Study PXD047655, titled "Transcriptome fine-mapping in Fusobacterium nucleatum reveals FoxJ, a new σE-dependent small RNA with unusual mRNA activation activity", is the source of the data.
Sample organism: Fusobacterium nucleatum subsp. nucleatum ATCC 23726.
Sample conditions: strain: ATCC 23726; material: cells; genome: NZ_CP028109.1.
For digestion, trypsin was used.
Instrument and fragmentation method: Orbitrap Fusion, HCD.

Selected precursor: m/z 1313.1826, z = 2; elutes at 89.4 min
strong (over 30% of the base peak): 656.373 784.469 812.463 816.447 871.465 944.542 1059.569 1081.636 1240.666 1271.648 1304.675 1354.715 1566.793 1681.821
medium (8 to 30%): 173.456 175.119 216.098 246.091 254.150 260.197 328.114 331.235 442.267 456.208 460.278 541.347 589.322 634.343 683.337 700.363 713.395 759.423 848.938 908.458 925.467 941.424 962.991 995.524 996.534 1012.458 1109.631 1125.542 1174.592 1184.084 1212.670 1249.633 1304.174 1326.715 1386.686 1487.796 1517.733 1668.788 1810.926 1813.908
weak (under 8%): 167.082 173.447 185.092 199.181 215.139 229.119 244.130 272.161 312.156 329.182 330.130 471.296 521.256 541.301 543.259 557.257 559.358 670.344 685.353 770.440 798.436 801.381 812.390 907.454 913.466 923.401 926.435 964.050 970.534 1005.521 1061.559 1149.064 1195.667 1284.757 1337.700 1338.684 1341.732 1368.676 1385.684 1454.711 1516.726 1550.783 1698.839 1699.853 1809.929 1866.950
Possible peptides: {"GTIIRDGVPSIMNPDDKGGLEEALK": "99%"}
PTMs: none
Formula: C112H189N31O39S
Calculated mass: 2624.3480 Da
Precursor error: +1.0 ppm
Share of listed intensity explained: 67%
Measured neutral mass: 2624.351 Da
Order not fixed by the main ion series: G1-I3, I4-R5, P9-I11, G19-L20, L24-K25
Fragment ions: 167.082: internal PS-H2O, 185.092: internal PS, 215.139: internal TI, 244.130: internal DK, 246.091: internal MN, 254.150: b3-H2O, 260.197: y2, 272.161: b3, 328.114: internal PDD, 330.130: internal EEA, 331.235: y3, 442.267: y4-H2O, 456.208: internal PDDK, 460.278: y4, 541.347: b5, 543.259: internal PSIMN, 589.322: y5, 656.373: b6, 713.395: b7, 759.423: y7, 784.469: a8, 798.436: y8-H2O, 812.463: b8, 816.447: y8, 907.454: y17++, 925.467: b18-NH3++, 944.542: y9, 1059.569: y10, 1081.636: a11, 1109.631: b11, 1174.592: y11, 1212.670: a12, 1240.666: b12, 1271.648: y12, 1304.174: prec-H2O++, 1304.675: prec-NH3++, 1326.715: a13, 1337.700: b13-NH3, 1354.715: b13, 1368.676: y13-NH3, 1385.684: y13, 1386.686: y13 M+1, 1516.726: y14, 1517.733: y14 M+1, 1566.793: b15, 1681.821: b16, 1698.839: y16-H2O, 1699.853: y16-H2O M+1, 1809.929: b17, 1810.926: b17 M+1, 1813.908: y17, 1866.950: b18